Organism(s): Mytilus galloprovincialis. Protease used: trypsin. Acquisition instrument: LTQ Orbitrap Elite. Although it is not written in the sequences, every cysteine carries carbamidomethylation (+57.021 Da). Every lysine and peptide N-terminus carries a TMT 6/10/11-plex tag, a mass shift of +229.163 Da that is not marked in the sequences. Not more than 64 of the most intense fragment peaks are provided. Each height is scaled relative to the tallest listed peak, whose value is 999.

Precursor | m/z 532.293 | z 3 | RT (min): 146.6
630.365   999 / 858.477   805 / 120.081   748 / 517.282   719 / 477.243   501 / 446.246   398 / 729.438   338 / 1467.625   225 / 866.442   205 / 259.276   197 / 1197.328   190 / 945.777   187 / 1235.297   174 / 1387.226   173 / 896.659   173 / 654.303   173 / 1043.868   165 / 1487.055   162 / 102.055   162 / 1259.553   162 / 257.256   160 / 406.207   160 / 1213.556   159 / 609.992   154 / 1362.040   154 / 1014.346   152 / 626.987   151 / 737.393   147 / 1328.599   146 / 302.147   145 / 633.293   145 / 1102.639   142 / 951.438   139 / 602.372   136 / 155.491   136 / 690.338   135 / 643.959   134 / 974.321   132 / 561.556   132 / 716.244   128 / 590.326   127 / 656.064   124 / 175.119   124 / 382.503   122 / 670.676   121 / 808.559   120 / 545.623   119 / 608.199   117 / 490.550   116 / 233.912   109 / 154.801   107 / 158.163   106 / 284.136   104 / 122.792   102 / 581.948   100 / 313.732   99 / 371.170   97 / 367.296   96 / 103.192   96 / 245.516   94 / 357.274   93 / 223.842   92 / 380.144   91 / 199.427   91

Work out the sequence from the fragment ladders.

Precursor m/z 532.293, charge 3+, neutral mass 1593.857 Da.

y series (read from the C-terminus; start 19.018, water plus a proton):
y1 175.119: +156.101 = R
y? 406.207: +231.088 = a gap (residues unknown)
y? 477.243: +71.036 = A
y? 590.326: +113.083 = L/I
y? 737.393: +147.067 = F
y? 866.442: +129.049 = E
Whole peptide (MH+) minus the last y ion: 728.42 = a gap (residues unknown)

We read the b series from the N-terminus, starting from a proton (1.007):
b2 446.246: +445.239 = a mass that would fit D + T, or E + S, after taking off the terminal +229.16
b3 517.282: +71.036 = A
b4 630.365: +113.083 = L/I
b5 729.438: +99.073 = V
b6 858.477: +129.039 = E

These steps get as far as [445.239 Da]ALVEFLA[231.088 Da]R, leaving the gaps open. I and L are not distinguished.

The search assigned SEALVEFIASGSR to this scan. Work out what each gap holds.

445.239: (tmt)-SE, 445.238 by calculation
231.088: SGS, 231.086 by calculation
Total: 1593.857 Da calculated, 1593.857 Da from the precursor.

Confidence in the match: high, 99%
Fragment annotation:
y1	175.119
y4	406.207
y5	477.243
y6	590.326
y7	737.393
y8	866.442
b2	446.246
b3	517.282
b4	630.365
b5	729.438
b6	858.477
y3-NH3	302.147
a4	602.372
immonium E	102.055
immonium F	120.081